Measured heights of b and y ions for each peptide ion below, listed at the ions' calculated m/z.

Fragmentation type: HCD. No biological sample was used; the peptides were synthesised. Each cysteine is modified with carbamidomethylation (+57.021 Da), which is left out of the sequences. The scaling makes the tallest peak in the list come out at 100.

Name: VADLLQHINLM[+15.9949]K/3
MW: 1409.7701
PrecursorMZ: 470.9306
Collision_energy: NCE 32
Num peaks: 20
147.113 49 y1
171.113 100 b2
286.140 36 b3
294.148 50 y2
386.213 21 y6(2+)
399.224 3 b4
407.232 20 y3
502.780 1 b9(2+)
506.784 43 y8(2+)
521.275 59 y4
563.326 44 y9(2+)
620.840 59 y10(2+)
634.359 47 y5
656.358 76 y11(2+)
771.418 90 y6
777.425 1 b7
899.477 35 y7
1004.552 2 b9
1012.561 18 y8
1125.645 2 y9

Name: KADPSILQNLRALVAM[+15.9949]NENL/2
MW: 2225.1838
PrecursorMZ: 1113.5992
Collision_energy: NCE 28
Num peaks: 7
315.166 100 b3
612.335 12 b6
707.303 25 y6
926.509 12 b17(2+)
956.520 88 y17(2+)
991.030 38 b18(2+)
1048.052 38 b19(2+)

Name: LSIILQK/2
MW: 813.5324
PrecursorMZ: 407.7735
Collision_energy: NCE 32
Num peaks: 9
147.113 35 y1
201.123 68 b2
275.171 56 y2
314.207 58 b3
388.255 99 y3
427.292 18 b4
501.340 71 y4
614.424 61 y5
701.456 100 y6

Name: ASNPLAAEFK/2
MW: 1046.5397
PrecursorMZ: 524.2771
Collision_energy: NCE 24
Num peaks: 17
147.113 2 y1
159.076 12 b2
273.119 12 b3
294.181 8 y2
370.172 2 b4
388.221 44 y7(2+)
423.224 4 y3
445.243 47 y8(2+)
483.256 2 b5
488.759 3 y9(2+)
494.261 10 y4
554.293 2 b6
565.298 16 y5
678.382 9 y6
775.435 100 y7
889.478 14 y8
976.510 2 y9

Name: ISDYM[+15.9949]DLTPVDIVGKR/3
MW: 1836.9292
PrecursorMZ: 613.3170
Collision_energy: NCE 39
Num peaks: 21
175.119 27 y1
201.123 18 b2
230.156 2 y4(2+)
286.698 1 y5(2+)
303.214 3 y2
316.150 8 b3
344.211 2 y6(2+)
360.235 22 y3
442.272 20 y8(2+)
459.304 27 y4
479.214 3 b4
492.795 3 y9(2+)
572.388 46 y5
626.249 3 b5
687.415 56 y6
741.276 11 b6
786.483 19 y7
883.536 100 y8
984.584 23 y9
1097.668 8 y10
1212.695 9 y11

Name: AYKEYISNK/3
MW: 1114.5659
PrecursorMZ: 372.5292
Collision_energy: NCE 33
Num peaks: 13
147.113 33 y1
235.108 4 b2
261.156 26 y2
312.671 1 y5(2+)
348.188 100 y3
363.203 5 b3
441.240 8 y7(2+)
461.272 19 y4
492.245 19 b4
624.335 12 y5
655.309 10 b5
753.378 15 y6
881.473 2 y7

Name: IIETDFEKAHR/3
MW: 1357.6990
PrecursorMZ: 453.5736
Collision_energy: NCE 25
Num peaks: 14
175.119 3 y1
227.175 9 b2
312.178 2 y2
383.215 3 y3
394.214 4 y6(2+)
451.728 3 y7(2+)
502.251 14 y8(2+)
511.310 3 y4
566.773 100 y9(2+)
623.315 48 y10(2+)
640.353 2 y5
787.421 2 y6
902.448 2 y7
1003.496 1 y8

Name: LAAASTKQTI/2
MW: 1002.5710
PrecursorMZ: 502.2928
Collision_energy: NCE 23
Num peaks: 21
132.102 10 y1
185.128 70 b2
233.150 22 y2
256.166 40 b3
327.203 20 b4
361.208 2 y3
386.222 2 b8(2+)
410.232 12 y8(2+)
414.235 7 b5
436.745 15 b9(2+)
445.751 6 y9(2+)
489.303 7 y4
515.282 2 b6
590.351 16 y5
643.377 6 b7
677.383 56 y6
748.420 44 y7
771.436 23 b8
819.457 100 y8
872.484 16 b9
890.494 23 y9

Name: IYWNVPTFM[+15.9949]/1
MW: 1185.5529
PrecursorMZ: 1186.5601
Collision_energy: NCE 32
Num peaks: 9
166.053 14 y1
277.155 10 b2
313.122 43 y2
414.169 7 y3
463.234 9 b3
511.222 100 y4
577.277 13 b4
610.291 8 y5
676.345 12 b5

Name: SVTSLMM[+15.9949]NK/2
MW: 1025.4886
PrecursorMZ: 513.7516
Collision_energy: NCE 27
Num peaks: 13
147.113 3 y1
187.108 50 b2
261.156 4 y2
288.155 11 b3
326.661 3 y5(2+)
370.177 1 y6(2+)
375.187 1 b4
408.191 8 y3
420.701 19 y7(2+)
539.232 29 y4
652.316 24 y5
739.348 34 y6
840.395 100 y7